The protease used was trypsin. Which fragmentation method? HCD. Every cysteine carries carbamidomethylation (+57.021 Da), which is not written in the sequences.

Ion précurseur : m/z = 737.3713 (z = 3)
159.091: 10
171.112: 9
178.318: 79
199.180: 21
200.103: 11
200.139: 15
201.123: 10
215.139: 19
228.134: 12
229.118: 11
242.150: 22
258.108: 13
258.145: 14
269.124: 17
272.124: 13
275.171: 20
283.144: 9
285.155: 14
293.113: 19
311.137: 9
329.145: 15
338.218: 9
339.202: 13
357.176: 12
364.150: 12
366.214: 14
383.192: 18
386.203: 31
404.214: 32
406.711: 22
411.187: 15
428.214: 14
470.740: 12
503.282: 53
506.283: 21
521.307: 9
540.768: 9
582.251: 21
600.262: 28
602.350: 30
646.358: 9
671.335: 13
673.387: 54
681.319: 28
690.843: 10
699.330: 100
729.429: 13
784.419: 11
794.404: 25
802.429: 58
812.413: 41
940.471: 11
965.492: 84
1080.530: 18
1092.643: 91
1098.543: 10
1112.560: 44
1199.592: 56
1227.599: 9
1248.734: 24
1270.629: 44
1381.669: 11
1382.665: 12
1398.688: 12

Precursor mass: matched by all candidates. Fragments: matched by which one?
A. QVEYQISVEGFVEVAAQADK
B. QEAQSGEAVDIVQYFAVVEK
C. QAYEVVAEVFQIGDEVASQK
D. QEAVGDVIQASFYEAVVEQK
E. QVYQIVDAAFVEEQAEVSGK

D fits best. For the b and y ions, the match counts are 2 for A, 3 for B, 2 for C, 19 for D and 1 for E.

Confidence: high
Peak annotations:
* 171.112 = internal AV
* 200.103 = internal QA
* 201.123 = internal VE-CO
* 228.134 = internal AVG
* 229.118 = internal VE
* 242.150 = internal IQ
* 258.108 = b2
* 258.145 = y2-NH3
* 272.124 = internal VGD
* 275.171 = y2
* 293.113 = internal YE
* 311.137 = b3-H2O
* 329.145 = b3
* 357.176 = internal VEQ
* 364.150 = internal YEA
* 386.203 = y3-H2O
* 404.214 = y3
* 411.187 = b4-NH3
* 428.214 = b4
* 503.282 = y4
* 582.251 = b6-H2O
* 600.262 = b6
* 602.350 = y5
* 671.335 = a7
* 673.387 = y6
* 681.319 = b7-H2O
* 690.843 = y12-H2O++
* 699.330 = b7
* 784.419 = y7-H2O
* 794.404 = b8-H2O
* 802.429 = y7
* 812.413 = b8
* 940.471 = b9
* 965.492 = y8
* 1080.530 = b11-H2O
* 1098.543 = b11
* 1112.560 = y9
* 1199.592 = y10
* 1227.599 = b12-H2O
* 1270.629 = y11
* 1381.669 = y12-NH3
* 1382.665 = y12-NH3 iso1
* 1398.688 = y12